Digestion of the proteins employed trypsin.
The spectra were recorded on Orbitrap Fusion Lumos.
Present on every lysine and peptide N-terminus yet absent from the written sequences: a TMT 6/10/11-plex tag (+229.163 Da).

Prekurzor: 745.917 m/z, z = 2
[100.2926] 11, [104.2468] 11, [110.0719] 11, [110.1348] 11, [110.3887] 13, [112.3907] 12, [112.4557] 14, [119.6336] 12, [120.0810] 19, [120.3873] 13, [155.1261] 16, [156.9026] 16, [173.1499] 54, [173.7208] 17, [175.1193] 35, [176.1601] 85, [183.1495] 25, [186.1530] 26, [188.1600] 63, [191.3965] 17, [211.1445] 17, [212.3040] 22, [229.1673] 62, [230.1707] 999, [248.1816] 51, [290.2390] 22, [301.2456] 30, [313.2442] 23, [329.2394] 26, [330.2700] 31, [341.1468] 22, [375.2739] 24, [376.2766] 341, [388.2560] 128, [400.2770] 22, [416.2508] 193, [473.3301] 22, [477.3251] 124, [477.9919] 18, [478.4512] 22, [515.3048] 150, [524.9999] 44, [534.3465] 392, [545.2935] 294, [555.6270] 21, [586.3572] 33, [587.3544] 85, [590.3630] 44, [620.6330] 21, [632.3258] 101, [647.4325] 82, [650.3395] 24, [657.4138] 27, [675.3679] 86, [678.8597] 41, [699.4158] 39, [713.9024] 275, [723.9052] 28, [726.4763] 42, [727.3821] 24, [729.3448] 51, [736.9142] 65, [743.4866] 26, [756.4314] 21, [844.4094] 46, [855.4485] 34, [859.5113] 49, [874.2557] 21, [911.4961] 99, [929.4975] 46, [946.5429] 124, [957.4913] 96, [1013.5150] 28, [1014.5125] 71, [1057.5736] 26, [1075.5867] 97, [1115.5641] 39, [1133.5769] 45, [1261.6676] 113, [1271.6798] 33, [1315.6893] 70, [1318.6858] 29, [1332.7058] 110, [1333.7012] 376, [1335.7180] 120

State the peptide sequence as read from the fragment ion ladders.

With m/z 745.917 and charge 2+, the precursor has a neutral mass of 1489.819 Da.

y series, C-terminal end first, starting from the mass of water plus a proton (19.018):
y1 376.2766: +357.2588 = K(+229.16)
y2 477.3251: +101.0485 = T
y3 534.3465: +57.0214 = G
y4 647.4325: +113.0860 = L/I
y6 859.5113: +212.0788 = possibly D + P (order not shown)
y7 946.5429: +87.0316 = S
y8 1075.5867: +129.0438 = E
Delta mass, final y ion to intact peptide (MH+): 415.24 = W with the terminal +229.16

The b-ion series, read from the N-terminus, with a start of 1.007 (one proton):
b1 416.2508: +415.2435 = W with the terminal +229.16
b2 545.2935: +129.0427 = E
b3 632.3258: +87.0323 = S
b5 844.4094: +212.0836 = possibly D + P (order not shown)
b6 957.4913: +113.0819 = L/I
b7 1014.5125: +57.0212 = G
b8 1115.5641: +101.0516 = T
Subtract the last b ion from the whole peptide (MH+, less water): 357.25 = K(+229.16)

Reading, N- to C-terminus: WES[212.0836 Da]LGTK (unresolved stretches are given as masses). L = Leu or Ile.

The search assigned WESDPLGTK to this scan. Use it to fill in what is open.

DP weighs 212.080, for the gap of 212.0836.
Calculated mass 1489.818 Da; observed 1489.819 Da.

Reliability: 0.99
Peak assignments:
230.1707	cleaved tag
376.2766	y1
388.2560	a1
416.2508	b1
477.3251	y2
534.3465	y3
545.2935	b2
632.3258	b3
647.4325	y4
726.4763	y5-18
729.3448	b4-18
736.9142	precursor-18^2+
844.4094	b5
859.5113	y6
929.4975	a6
946.5429	y7
957.4913	b6
1014.5125	b7
1057.5736	y8-18
1075.5867	y8
1115.5641	b8